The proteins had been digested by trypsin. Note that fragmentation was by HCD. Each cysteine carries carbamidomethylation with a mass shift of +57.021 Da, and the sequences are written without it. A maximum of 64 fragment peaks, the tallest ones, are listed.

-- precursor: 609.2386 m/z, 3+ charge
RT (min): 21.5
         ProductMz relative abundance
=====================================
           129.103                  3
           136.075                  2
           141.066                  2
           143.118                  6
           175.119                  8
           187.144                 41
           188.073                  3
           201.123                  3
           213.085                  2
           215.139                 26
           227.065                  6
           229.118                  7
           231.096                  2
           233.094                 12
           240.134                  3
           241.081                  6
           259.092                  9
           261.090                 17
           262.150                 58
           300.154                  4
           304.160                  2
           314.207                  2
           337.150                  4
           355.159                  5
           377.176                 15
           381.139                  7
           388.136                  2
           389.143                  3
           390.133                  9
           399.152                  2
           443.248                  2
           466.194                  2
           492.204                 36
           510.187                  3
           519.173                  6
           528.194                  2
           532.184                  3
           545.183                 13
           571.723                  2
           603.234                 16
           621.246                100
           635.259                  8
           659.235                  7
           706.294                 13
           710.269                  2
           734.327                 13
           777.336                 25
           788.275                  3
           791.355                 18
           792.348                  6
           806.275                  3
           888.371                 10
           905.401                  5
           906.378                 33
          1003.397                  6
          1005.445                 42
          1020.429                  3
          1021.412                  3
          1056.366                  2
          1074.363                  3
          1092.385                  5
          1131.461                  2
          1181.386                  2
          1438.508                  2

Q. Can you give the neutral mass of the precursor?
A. 1824.694 Da, where the mass equals 3 times (m/z − 1.00728).

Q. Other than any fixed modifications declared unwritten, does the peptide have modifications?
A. No reportable modification.

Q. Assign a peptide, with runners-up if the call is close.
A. MEEEGTEDNGLEDDSR 0.99

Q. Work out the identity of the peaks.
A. 175.12 y1; 213.09 int. TE-18; 231.10 int. TE; 233.09 a2; 241.08 int. EE-18; 259.09 int. EE; 261.09 b2; 262.15 y2; 300.15 int. GLE; 377.18 y3; 388.14 int. EEE; 390.13 b3; 492.20 y4; 519.17 b4; 603.23 prec-18^3; 621.25 y5; 659.24 b6-18; 710.27 y13-17^2; 734.33 y6; 788.28 b7-18; 791.36 y7; 806.28 b7; 888.37 y8-17; 905.40 y8; 1003.40 y9-17; 1020.43 y9; 1074.36 b10-18; 1092.39 b10; 1131.46 y10-18

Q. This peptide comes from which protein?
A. Scaffold attachment factor B2 (SAFB2, Q14151), residues 95 to 110.